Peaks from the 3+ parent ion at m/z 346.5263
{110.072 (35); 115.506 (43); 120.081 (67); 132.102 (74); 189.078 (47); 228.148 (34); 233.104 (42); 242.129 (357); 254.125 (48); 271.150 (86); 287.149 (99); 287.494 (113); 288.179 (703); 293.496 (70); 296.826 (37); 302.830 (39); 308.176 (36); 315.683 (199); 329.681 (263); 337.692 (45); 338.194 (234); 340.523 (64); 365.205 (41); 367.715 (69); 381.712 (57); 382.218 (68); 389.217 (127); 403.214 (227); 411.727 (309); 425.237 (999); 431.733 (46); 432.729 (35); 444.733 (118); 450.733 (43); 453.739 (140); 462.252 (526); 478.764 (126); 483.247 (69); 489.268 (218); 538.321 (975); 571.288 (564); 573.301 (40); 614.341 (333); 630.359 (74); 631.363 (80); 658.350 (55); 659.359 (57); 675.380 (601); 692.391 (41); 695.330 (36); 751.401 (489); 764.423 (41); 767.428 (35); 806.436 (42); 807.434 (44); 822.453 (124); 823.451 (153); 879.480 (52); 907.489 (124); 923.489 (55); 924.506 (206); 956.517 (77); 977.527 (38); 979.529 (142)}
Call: NRHLHFTL
Confidence: 0.99
Modifications: none
Formula: C47H72N16O11
Theoretical neutral mass: 1036.5566 Da
Backbone bonds with an ion: 6 of 7
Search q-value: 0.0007
Precursor neutral mass: 1036.557 Da
Residues whose order the peaks leave open: N1-R2
Peak identities: y1 132.10, y5 630.36, y5²⁺ 315.68, y6 767.43, z5 614.34, z6 751.40, b2 271.15, b5 658.35, b5²⁺ 329.68, b6²⁺ 403.21, b7²⁺ 453.74, c2 288.18, c3 425.24, c4 538.32, c5 675.38, c5²⁺ 338.19, c6 822.45, c6²⁺ 411.73, c7 923.49, c7²⁺ 462.25, z3+H 365.21, b2-NH3 254.13, b7-H2O²⁺ 444.73, prec-H2O³⁺ 340.52, imm. H 110.07, imm. F 120.08

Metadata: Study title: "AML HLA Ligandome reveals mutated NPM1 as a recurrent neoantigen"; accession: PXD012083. Taxon: Homo sapiens. Recorded for this sample: clinical group: acute myeloid leukemia; extract: HLA-bound peptides (immunoprecipitation). The spectra come from peptides that were not subjected to protease digestion. The fragments were produced by EThcD.